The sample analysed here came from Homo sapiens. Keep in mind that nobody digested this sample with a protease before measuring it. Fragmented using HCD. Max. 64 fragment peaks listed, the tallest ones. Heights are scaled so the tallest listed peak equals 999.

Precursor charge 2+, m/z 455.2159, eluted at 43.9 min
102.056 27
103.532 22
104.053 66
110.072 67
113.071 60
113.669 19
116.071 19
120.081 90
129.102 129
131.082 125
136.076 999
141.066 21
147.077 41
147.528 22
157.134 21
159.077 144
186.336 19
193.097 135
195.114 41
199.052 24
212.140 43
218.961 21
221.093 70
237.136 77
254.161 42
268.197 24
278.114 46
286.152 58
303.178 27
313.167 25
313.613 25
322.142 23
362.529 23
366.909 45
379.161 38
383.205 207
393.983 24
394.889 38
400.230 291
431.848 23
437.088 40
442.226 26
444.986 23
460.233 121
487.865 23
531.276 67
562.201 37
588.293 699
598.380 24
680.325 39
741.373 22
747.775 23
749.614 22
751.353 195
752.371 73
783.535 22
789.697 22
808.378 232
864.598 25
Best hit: TGYGMPRQ
Confidence: very strong, 99%
Close rivals: -
Calculated monoisotopic mass: 908.4174 Da
Mass error: -0.2 ppm
Matched intensity: 71%
Precursor neutral mass: 908.417 Da
Order taken from the database: none
Peak assignments:
104.053: immonium M
131.082: a2
136.076: immonium Y
141.066: b2-H2O
147.077: y1
159.077: b2
193.097: int(GY-CO)
221.093: int(GY)
254.161: int(PR)
278.114: int(GYG)
286.152: y2-NH3
303.178: y2
322.142: b3
379.161: b4
383.205: y3-NH3
400.230: y3
442.226: int(GMPR)
531.276: y4
588.293: y5
751.353: y6
808.378: y7